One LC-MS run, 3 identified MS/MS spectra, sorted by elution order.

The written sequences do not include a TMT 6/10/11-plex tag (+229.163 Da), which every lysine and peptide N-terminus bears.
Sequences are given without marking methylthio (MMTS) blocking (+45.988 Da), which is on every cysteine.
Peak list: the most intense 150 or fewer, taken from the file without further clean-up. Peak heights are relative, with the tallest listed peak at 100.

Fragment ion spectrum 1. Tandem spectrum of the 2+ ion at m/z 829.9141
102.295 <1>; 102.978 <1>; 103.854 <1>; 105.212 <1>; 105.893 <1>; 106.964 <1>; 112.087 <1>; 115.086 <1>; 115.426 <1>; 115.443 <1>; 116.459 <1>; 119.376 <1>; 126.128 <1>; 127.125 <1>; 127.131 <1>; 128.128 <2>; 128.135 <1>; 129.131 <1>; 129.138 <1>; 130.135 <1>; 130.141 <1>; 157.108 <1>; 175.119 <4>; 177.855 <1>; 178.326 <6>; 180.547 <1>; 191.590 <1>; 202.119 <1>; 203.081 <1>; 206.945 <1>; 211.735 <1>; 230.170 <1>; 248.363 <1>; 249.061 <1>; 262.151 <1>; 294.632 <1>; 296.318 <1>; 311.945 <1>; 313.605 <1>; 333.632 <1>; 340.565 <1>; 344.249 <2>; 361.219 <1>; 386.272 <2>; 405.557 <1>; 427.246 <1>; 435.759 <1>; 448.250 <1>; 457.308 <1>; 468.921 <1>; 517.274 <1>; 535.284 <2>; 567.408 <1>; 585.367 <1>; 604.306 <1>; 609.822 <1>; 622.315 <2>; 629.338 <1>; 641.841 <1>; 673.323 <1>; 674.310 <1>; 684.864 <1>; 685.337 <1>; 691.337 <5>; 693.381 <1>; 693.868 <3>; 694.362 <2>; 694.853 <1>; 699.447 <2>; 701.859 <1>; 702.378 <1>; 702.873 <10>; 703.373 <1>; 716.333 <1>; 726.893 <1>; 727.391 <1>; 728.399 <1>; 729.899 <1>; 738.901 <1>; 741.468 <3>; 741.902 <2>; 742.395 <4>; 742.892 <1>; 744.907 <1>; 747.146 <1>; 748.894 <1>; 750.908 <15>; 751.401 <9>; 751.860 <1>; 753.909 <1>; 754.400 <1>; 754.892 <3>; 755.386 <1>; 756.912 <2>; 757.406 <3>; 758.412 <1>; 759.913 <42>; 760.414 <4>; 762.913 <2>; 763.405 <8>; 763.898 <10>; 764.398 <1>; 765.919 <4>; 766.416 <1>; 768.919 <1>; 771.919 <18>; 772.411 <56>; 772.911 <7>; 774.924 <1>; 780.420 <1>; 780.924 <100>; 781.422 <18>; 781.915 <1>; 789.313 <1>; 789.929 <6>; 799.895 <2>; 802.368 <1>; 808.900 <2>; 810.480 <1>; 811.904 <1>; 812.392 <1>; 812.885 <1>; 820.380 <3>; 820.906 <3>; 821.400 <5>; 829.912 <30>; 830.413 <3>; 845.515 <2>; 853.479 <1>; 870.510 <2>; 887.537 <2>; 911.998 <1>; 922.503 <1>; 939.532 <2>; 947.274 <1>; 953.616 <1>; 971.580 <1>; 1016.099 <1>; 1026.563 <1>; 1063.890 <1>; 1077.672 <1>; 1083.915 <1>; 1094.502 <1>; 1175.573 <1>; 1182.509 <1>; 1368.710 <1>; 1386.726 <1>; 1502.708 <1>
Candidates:
- RAQRES(ph)SSSVSR (prob. 0.95)
Protein match: Titin (Ttn, A2ASS6) | Organism: Mus musculus | Measured neutral mass: 1657.814 Da
Fragment annotation: y1 = 175.119; y2 = 262.151; y3 = 361.219; y4 = 448.250; y5 = 535.284; y6 = 622.315; y7 = 789.313; b1 = 386.272; b2 = 457.308; b3 = 585.367; b4 = 741.468; b5 = 870.510; y1-H2O = 157.108; y5-H2O = 517.274; y6-H2O = 604.306; y7-H3PO4 = 691.337; y8-H3PO4 = 820.380; y11-H3PO4 = 1175.573; b5-NH3 = 853.479; b6-H3PO4 = 939.532; b7-H3PO4 = 1026.563; b11-H3PO4 = 1386.726; b11-H3PO4 2+ = 693.868; prec-H3PO4 2+ = 780.924; prec-H2O 2+ = 820.906; prec-NH3 2+ = 821.400; prec 2+ = 829.912; immonium R-NH3 = 112.087; tag ion = 230.170; reporter ion = 126.128; reporter ion = 127.125; reporter ion = 127.131; reporter ion = 128.128; reporter ion = 128.135; reporter ion = 129.131; reporter ion = 129.138; reporter ion = 130.135; reporter ion = 130.141; prec-H3PO4 2+ iso1 = 781.422; prec 2+ iso1 = 830.413

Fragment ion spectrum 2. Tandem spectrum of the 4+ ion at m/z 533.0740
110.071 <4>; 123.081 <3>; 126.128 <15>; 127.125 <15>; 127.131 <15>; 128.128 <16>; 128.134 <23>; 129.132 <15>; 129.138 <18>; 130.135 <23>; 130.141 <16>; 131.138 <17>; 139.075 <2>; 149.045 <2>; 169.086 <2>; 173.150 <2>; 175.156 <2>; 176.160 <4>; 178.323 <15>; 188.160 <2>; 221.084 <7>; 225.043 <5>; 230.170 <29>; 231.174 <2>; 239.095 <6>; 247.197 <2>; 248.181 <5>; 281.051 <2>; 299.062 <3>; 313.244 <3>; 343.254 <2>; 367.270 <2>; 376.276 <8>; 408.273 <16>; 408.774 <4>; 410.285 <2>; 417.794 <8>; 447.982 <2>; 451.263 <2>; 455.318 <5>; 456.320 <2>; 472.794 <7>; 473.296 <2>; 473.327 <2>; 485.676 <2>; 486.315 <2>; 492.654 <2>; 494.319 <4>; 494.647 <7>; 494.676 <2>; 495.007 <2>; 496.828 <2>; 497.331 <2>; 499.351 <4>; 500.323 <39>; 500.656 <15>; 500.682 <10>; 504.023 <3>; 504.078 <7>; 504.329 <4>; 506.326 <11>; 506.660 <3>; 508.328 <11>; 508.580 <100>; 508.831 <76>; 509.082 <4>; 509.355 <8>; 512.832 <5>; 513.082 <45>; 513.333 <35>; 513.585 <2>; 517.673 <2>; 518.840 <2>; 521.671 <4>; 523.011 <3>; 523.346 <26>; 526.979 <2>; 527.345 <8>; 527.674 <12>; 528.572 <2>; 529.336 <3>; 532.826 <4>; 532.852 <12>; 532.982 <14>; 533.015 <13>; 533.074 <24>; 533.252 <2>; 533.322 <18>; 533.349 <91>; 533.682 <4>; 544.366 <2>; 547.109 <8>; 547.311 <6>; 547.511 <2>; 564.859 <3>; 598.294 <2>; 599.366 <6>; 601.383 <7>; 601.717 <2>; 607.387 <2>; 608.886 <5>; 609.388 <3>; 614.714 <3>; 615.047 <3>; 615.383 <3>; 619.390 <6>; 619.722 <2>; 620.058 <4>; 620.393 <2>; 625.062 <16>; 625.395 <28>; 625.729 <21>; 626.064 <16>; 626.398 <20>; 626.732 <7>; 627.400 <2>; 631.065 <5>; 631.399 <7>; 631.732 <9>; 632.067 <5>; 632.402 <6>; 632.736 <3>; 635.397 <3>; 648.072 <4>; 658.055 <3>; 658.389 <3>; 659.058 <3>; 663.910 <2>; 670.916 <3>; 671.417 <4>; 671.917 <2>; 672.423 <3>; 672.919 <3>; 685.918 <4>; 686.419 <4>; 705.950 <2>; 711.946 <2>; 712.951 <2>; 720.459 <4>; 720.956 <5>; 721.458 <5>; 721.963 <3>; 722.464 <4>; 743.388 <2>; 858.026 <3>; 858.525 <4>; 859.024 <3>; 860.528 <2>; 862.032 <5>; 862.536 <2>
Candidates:
- LKDELAS(ph)TKK (prob. 0.98)
Protein match: B-cell receptor-associated protein 31 (Bcap31, Q61335) | Organism: Mus musculus | Measured neutral mass: 2128.267 Da
Fragment annotation: y1 = 376.276; y2 2+ = 367.270; y3 2+ = 417.794; b1 = 343.254; b3 2+ = 408.273; b4 2+ = 472.794; b5 2+ = 529.336; b6 2+ = 564.859; y6-H3PO4 2+ = 544.366; y7-H3PO4 2+ = 608.886; b7-H3PO4 2+ = 599.366; prec-H3PO4 4+ = 508.580; prec-H2O 4+ = 528.572; prec 4+ = 533.074; tag ion = 230.170; reporter ion = 126.128; reporter ion = 127.125; reporter ion = 127.131; reporter ion = 128.128; reporter ion = 128.134; reporter ion = 129.132; reporter ion = 129.138; reporter ion = 130.135; reporter ion = 130.141; reporter ion = 131.138; tag ion iso1 = 231.174; b3 2+ iso1 = 408.774; b4 2+ iso1 = 473.296; prec-H3PO4 4+ iso1 = 508.831; prec-H3PO4 4+ iso2 = 509.082; prec 4+ iso1 = 533.322; y7-H3PO4 2+ iso1 = 609.388

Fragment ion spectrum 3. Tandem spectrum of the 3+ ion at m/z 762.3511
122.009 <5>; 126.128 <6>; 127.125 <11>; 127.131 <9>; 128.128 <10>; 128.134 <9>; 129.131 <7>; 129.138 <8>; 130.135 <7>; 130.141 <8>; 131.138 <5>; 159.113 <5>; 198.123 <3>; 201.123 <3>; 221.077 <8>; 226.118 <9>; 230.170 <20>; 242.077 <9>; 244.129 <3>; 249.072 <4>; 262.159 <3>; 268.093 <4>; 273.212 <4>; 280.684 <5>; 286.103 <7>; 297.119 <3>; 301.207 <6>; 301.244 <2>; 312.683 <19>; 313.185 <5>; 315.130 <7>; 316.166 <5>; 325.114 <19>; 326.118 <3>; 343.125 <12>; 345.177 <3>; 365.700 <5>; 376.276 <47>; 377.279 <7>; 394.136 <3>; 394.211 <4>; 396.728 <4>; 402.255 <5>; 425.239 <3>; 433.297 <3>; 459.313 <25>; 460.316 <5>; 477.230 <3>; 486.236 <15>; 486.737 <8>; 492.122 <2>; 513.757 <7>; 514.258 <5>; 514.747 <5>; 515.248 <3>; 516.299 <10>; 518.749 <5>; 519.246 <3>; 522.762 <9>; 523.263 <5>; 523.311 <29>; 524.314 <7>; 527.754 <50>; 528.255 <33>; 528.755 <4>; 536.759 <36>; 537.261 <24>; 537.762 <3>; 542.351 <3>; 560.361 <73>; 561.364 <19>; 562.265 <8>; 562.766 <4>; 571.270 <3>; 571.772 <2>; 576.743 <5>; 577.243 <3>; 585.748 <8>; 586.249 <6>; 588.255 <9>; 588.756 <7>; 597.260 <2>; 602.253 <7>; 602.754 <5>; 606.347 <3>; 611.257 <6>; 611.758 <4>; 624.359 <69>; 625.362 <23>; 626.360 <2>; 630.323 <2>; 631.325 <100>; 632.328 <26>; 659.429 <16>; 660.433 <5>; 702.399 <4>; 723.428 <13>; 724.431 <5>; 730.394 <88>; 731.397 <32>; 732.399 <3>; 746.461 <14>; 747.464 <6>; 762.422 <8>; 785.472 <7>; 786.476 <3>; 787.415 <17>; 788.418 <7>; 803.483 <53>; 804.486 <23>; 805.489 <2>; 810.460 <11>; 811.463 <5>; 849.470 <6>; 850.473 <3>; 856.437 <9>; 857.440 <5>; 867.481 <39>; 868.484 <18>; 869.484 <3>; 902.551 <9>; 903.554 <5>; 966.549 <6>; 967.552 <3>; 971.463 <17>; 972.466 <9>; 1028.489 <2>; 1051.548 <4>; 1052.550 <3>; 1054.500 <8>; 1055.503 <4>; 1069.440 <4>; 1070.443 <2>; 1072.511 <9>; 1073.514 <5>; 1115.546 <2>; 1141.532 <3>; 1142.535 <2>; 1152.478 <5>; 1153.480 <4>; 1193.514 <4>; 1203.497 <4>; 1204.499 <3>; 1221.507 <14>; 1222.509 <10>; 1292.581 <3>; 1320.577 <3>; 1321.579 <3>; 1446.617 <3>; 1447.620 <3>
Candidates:
- ATNDVGS(ph)DTCVGSVTM(ox)K (prob. 0.99)
Protein match: Titin (Ttn, A2ASS6) | Organism: Mus musculus | Measured neutral mass: 2284.031 Da
Fragment annotation: y1 = 376.276; y2 = 523.311; y2 2+ = 262.159; y3 = 624.359; y3 2+ = 312.683; y4 = 723.428; y5 = 810.460; y6 = 867.481; y7 = 966.549; y8 = 1115.546; b1 = 301.207; b2 = 402.255; b3 = 516.299; b4 = 631.325; b5 = 730.394; b6 = 787.415; b8 = 1069.440; y2-CH4SO = 459.313; y3-CH4SO = 560.361; y3-H2O = 606.347; y3-CH4SO 2+ = 280.684; y4-CH4SO = 659.429; y5-CH4SO = 746.461; y5-H2O 2+ = 396.728; y6-CH4SO = 803.483; y6-H2O = 849.470; y6-H2O 2+ = 425.239; y7-CH4SO = 902.551; y8-CH4SO = 1051.548; b7-H3PO4 = 856.437; b8-H3PO4 = 971.463; b9-H3PO4 = 1072.511; b9-H2O = 1152.478; b10-H3PO4 = 1221.507; b11-H3PO4 = 1320.577; a1 = 273.212; a5 = 702.399; VT internal = 201.123; CV-CO internal = 221.077; VGS-H2O internal = 226.118; VGS internal = 244.129; CV internal = 249.072; GSVT internal = 345.177; tag ion = 230.170; reporter ion = 126.128; reporter ion = 127.125; reporter ion = 127.131; reporter ion = 128.128; reporter ion = 128.134; reporter ion = 129.131; reporter ion = 129.138; reporter ion = 130.135; reporter ion = 130.141; reporter ion = 131.138; y3 2+ iso1 = 313.185; y1 iso1 = 377.279; y2-CH4SO iso1 = 460.316; y2 iso1 = 524.314; y3-CH4SO iso1 = 561.364; y3 iso1 = 625.362; y3 iso2 = 626.360; b4 iso1 = 632.328; y4-CH4SO iso1 = 660.433; y4 iso1 = 724.431; b5 iso1 = 731.397; b5 iso2 = 732.399; y5-CH4SO iso1 = 747.464; b6 iso1 = 788.418; y6-CH4SO iso1 = 804.486; y6-CH4SO iso2 = 805.489; y5 iso1 = 811.463; y6-H2O iso1 = 850.473; b7-H3PO4 iso1 = 857.440; y6 iso1 = 868.484; y6 iso2 = 869.484; y7-CH4SO iso1 = 903.554; y7 iso1 = 967.552; b8-H3PO4 iso1 = 972.466; y8-CH4SO iso1 = 1052.550; b8 iso1 = 1070.443; b9-H3PO4 iso1 = 1073.514; b9-H2O iso1 = 1153.480; b10-H3PO4 iso1 = 1222.509; b11-H3PO4 iso1 = 1321.579

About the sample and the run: The sample was obtained from Mus musculus. Cleavage enzyme: trypsin. MS instrument: Orbitrap Fusion Lumos.